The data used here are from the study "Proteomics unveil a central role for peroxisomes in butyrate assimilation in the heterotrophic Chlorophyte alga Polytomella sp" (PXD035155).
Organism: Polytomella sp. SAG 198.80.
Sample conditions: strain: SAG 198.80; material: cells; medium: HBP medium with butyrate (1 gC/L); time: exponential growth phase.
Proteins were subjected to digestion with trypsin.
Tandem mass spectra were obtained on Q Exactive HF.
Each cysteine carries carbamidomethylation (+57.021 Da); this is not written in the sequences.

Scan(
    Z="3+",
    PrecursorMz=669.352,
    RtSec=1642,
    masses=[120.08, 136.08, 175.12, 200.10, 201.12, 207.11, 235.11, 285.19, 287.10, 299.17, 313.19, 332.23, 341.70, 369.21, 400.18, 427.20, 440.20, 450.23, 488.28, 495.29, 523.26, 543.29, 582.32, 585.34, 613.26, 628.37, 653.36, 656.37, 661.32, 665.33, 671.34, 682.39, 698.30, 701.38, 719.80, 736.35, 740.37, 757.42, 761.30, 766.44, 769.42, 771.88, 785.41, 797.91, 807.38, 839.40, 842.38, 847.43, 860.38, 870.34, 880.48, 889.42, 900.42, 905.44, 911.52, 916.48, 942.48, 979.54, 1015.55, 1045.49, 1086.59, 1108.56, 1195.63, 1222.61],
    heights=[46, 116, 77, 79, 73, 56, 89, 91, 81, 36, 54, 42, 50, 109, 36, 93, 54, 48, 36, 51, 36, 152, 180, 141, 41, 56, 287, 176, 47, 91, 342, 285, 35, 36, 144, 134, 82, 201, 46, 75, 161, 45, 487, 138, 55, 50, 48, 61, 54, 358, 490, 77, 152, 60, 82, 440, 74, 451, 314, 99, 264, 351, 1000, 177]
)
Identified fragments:
332.23,y3 +KGK
495.29,y4 +Y
582.32,y5 +S
653.36,y6 +A
766.44,y7 +L
880.48,y8 +N
1195.63,y11 +SEV
200.10,b3 +AGA
313.19,b4 +I
1108.56,b12-18
1222.61,b13-18
285.19,a4
287.10,NGD internal
299.17,NLA internal
400.18,NGDI internal
450.23,ASYK internal
136.08,Y immonium
Proposed peptide: AGAIVNGDISEVNLASYKGK (confidence 0.90)
Modifications: none | Calculated mass: 2005.0480 Da | Share of listed intensity explained: 34% | Bonds covered: 9 of 19 | Protein: Peroxiredoxin (PPAR00522_LOCUS22015, A0A7S0YR55) | Measured neutral mass: 2005.034 Da | Order not shown by the fragments: A1-A3, V5-I9, S10-V12, K18-K20